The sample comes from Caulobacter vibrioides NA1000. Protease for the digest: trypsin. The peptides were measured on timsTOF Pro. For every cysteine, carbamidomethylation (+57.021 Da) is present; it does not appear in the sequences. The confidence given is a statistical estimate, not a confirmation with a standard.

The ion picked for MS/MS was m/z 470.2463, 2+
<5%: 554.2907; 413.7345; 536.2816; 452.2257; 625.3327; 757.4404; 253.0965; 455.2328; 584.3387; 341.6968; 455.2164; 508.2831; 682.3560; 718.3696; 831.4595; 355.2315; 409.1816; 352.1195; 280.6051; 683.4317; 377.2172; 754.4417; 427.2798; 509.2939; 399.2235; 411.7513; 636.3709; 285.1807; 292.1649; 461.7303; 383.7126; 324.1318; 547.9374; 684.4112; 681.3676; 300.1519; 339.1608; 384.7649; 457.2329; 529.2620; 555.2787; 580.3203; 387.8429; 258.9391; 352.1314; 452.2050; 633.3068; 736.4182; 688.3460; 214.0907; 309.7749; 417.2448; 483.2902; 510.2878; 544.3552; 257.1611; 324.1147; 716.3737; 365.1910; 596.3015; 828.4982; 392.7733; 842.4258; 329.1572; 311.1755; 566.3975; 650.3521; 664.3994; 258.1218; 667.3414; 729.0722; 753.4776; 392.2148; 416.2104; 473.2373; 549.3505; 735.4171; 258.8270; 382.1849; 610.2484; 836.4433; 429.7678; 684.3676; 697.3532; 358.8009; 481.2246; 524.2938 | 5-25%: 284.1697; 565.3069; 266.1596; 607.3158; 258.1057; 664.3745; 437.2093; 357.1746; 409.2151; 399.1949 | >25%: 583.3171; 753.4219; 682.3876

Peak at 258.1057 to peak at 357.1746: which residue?
Measured gap 99.0689 versus residue mass 99.0684: a match to valine (V).

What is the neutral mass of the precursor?
Result 938.478 Da; calc: (m/z − 1.00728) × 2.

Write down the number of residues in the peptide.
It has 9 residues.

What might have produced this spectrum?
#1 DAAVLADHK (prob. 98%)

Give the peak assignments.
- y2, 284.1697
- y3, 399.1949
- y5, 583.3171
- y5 2+, 292.1649
- y6, 682.3876
- y6 2+, 341.6968
- y7, 753.4219
- y7 2+, 377.2172
- b3, 258.1057
- b4, 357.1746
- y2-H2O, 266.1596
- y4-H2O, 452.2257
- y5-H2O, 565.3069
- y6-H2O, 664.3745
- y7-H2O, 735.4171
- b4-H2O, 339.1608
- precursor-NH3 2+, 461.7303
- int. LAD, 300.1519
- int. AAVL, 355.2315
- int. VLAD, 399.2235
- int. LADH, 437.2093